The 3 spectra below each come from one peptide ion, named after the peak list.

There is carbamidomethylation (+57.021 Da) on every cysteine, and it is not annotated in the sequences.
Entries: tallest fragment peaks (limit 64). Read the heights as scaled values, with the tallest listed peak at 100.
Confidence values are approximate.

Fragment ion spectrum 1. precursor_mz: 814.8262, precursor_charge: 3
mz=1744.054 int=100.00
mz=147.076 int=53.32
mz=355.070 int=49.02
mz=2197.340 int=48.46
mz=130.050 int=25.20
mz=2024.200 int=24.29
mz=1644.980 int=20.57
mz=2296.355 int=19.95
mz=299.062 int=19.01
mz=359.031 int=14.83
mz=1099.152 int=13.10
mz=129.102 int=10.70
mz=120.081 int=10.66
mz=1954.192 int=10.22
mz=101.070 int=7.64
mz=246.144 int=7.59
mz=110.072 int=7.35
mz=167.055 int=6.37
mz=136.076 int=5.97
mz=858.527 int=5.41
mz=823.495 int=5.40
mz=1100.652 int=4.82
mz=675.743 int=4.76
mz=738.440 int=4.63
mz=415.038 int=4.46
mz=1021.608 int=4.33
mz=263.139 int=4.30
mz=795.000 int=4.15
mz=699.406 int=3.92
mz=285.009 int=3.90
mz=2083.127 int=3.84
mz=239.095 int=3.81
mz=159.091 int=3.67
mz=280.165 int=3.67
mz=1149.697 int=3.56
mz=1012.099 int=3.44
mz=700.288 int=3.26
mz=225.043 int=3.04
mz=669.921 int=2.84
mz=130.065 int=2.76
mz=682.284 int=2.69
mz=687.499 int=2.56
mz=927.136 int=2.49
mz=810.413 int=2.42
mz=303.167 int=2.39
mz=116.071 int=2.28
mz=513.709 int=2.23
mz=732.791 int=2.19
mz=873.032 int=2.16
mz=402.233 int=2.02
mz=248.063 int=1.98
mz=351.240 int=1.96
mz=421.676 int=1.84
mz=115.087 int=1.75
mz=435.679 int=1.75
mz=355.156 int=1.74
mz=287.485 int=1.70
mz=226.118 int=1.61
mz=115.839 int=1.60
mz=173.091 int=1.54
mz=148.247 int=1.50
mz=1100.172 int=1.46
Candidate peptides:
1. KPRLLLFSPSVVHLGVPLSVGVQ (confidence 90%)
Marked peaks:
  1744.054 b16
  147.076 y1
  2197.340 b21
  130.050 y1-NH3
  2024.200 b19-NH3
  1644.980 b15
  2296.355 b22
  1099.152 b21²⁺
  120.081 Imm-F
  1954.192 b18
  101.070 Imm-Q
  246.144 y2
  110.072 Imm-H
  1100.652 y21-NH3²⁺
  699.406 y7
  1012.099 b19-H2O²⁺
  303.167 y3
  402.233 y4
  1100.172 y21-H2O²⁺

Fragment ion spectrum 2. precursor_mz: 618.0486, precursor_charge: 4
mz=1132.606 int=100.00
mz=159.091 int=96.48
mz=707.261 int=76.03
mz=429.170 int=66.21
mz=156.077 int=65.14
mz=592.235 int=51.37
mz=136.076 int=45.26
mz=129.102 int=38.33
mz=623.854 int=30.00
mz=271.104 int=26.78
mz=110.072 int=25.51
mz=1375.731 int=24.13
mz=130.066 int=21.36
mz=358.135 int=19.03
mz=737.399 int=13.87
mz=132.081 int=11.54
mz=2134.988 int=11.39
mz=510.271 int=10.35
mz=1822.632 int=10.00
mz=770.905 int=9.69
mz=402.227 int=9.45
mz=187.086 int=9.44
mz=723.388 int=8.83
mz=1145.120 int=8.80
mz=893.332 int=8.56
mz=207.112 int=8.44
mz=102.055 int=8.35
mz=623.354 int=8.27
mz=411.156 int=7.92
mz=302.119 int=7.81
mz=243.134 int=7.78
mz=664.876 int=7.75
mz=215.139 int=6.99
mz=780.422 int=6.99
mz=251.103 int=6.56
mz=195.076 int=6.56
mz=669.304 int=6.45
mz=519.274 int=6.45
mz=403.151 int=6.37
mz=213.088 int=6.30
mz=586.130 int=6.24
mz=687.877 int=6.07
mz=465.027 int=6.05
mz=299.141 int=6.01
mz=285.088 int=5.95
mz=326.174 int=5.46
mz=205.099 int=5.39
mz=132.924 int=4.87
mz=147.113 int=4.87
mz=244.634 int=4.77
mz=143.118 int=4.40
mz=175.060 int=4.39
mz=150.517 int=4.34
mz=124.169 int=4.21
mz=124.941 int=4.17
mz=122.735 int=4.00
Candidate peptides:
1. KEKHYYIGIIETTWDYASDH (confidence 99%)
Marked peaks:
  1132.606 b9
  159.091 Imm-W
  707.261 y6
  429.170 y4
  156.077 y1
  592.235 y5
  136.076 Imm-Y
  271.104 y2
  110.072 Imm-H
  358.135 y3
  510.271 b8²⁺
  893.332 y7
  102.055 Imm-E
  623.354 b10²⁺
  411.156 y4-H2O
  243.134 IE internal
  215.139 IE-CO internal
  780.422 b13-NH3²⁺
  687.877 b11²⁺

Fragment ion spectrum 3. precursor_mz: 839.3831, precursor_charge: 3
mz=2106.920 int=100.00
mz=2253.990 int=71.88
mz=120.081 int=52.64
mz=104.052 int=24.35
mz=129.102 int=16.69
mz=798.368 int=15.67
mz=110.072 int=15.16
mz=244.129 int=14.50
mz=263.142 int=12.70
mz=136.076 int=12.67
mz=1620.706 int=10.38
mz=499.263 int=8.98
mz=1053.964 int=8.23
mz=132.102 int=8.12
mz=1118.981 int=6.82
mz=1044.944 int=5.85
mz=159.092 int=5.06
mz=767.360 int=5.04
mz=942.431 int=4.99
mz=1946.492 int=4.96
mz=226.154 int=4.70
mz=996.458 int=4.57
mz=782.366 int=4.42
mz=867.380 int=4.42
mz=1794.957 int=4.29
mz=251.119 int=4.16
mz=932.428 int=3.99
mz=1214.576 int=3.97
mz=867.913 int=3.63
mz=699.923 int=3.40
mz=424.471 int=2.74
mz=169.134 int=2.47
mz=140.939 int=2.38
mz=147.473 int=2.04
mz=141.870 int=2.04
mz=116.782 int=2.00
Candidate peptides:
1. DRNLPSDSQDLGQHGLEEDFML (confidence 90%)
Marked peaks:
  2106.920 b19
  2253.990 b20
  120.081 Imm-F
  104.052 Imm-M
  798.368 b7
  110.072 Imm-H
  263.142 y2
  1620.706 b15
  499.263 b4
  1053.964 b19²⁺
  132.102 y1
  1118.981 b20-NH3²⁺
  1044.944 b19-H2O²⁺
  996.458 b18²⁺
  782.366 b14²⁺
  867.380 b8-H2O

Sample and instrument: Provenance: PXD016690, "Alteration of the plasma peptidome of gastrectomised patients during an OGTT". Organism of origin: Homo sapiens. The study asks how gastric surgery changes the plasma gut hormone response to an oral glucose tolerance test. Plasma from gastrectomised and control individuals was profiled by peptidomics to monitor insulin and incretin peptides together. Plasma (50 µL) precipitated with 80% acetonitrile (with bovine insulin internal standard), supernatant dried under nitrogen, Oasis HLB PRiME SPE cleanup, reconstituted in 0.1% formic acid; LC-MS on Q Exactive Plus. Recorded for this sample: material: blood plasma; extract: acetonitrile precipitation and HLB solid-phase extraction (peptides). Measurement was carried out with no protease digestion.